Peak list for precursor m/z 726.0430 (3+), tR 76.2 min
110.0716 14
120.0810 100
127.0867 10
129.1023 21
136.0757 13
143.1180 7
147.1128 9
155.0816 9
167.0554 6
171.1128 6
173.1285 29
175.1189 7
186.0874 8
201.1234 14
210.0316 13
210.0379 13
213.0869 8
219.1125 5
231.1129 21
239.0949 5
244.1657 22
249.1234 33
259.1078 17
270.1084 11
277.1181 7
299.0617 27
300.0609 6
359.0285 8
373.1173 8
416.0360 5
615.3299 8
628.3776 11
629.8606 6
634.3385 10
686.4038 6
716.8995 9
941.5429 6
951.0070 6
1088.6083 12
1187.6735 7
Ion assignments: y1 +K (147.1128), y2 +P (244.1657), y6 (628.3776), y9 +AEL (941.5429), y10 +F (1088.6083), y11 +V (1187.6735), y12 2+ +A (629.8606), y13 2+ +L (686.4038), b2 +EF (277.1181), y1-H2O (129.1023), b2-H2O (259.1078), a2 (249.1234), GP-CO internal (127.0867), AV-CO internal (143.1180), GP internal (155.0816), AV internal (171.1128), NA internal (186.0874), PD internal (213.0869), FA internal (219.1125), GPD internal (270.1084), PDC[+57.0215] internal (373.1173), imm. F (120.0810)
Top candidate: EFGPDC[+57.0215]VLAVFAELNAAKPK
Posterior probability: 0.90
Runners-up: none in contention
Modifications: carbamidomethylation on C6; Formula: C99H154N24O29S; Theoretical neutral mass: 2175.1034 Da; Matched intensity: 61%; Protein's organism: Escherichia coli

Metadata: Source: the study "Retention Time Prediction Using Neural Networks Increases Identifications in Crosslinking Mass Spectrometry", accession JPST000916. The material is from Escherichia coli. Recorded for this sample: strain: K-12 BW25113; material: cell lysate (soluble high molecular weight proteome); treatment: crosslinked with disuccinimidyl suberate; extract: SEC fractions pooled, SCX and hSAX fractionation; fraction: SCX 18, hSAX 10. The proteins underwent trypsin digestion. Source instrument: Q Exactive.